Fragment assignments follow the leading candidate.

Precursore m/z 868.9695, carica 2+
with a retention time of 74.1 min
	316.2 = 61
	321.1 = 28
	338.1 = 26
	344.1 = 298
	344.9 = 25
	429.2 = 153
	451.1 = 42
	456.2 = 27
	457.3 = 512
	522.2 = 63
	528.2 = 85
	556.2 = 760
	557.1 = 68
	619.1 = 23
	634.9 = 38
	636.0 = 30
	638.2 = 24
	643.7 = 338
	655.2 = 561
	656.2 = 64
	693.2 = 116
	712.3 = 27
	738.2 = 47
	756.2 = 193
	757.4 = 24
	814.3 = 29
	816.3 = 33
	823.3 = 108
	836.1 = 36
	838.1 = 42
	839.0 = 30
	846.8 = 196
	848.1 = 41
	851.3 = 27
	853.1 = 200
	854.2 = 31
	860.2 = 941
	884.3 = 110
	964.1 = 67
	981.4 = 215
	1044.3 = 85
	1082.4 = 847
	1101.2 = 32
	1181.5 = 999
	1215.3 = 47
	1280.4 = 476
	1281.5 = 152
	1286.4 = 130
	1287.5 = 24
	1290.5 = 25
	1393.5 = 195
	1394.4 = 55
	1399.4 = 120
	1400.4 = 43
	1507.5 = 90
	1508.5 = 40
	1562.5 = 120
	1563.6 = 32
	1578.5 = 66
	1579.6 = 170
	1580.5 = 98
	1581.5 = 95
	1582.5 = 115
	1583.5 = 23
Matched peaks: 338.1 [y2]; 451.1 [y3]; 522.2 [y4]; 693.2 [y6]; 853.1 [y7]; 981.4 [y8]; 1082.4 [y9]; 1181.5 [y10]; 1280.4 [y11]; 1393.5 [y12]; 344.1 [b1]; 457.3 [b2]; 556.2 [b3]; 655.2 [b4]; 756.2 [b5]; 884.3 [b6]; 1044.3 [b7]; 1101.2 [b8]; 1215.3 [b9]; 1286.4 [b10]; 1399.4 [b11]; 1562.5 [b12]; 619.1 [y5-NH3]; 836.1 [y7-NH3]; 964.1 [y8-NH3]; 638.2 [b4-NH3]; 738.2 [b5-H2O]; 429.2 [a2]; 528.2 [a3]; 860.2 [prec-H2O²⁺]; 557.1 [b3+i]; 656.2 [b4+i]; 854.2 [y7+i]; 1281.5 [y11+i]; 1287.5 [b10+i]; 1394.4 [y12+i]; 1400.4 [b11+i]; 1563.6 [b12+i]
Proposed peptide: (+229.16)-NLVVTQC(+57.02)GNAIYR (confident)
Mods: a TMT 6/10/11-plex tag on the N-terminus and carbamidomethylation on C7; Precursor error: +0.1 ppm; Explained intensity: 81%; Bond coverage: 12 of 12; Source protein: Guanylate cyclase soluble subunit beta-1 (Gucy1b1, O54865); Location: 226-238; Observed mass: 1735.924 Da; Stretches of unproven order: none

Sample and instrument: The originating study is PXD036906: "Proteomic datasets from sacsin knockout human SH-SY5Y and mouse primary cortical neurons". The sample under study is from Mus musculus. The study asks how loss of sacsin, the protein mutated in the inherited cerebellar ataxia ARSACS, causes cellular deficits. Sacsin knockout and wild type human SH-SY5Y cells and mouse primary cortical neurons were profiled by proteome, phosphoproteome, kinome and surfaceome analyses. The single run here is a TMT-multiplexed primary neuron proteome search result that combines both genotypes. Digestion enzyme: trypsin. Fragmentation technique: CID. Fragment masses are of low resolution, good to about 0.5 m/z.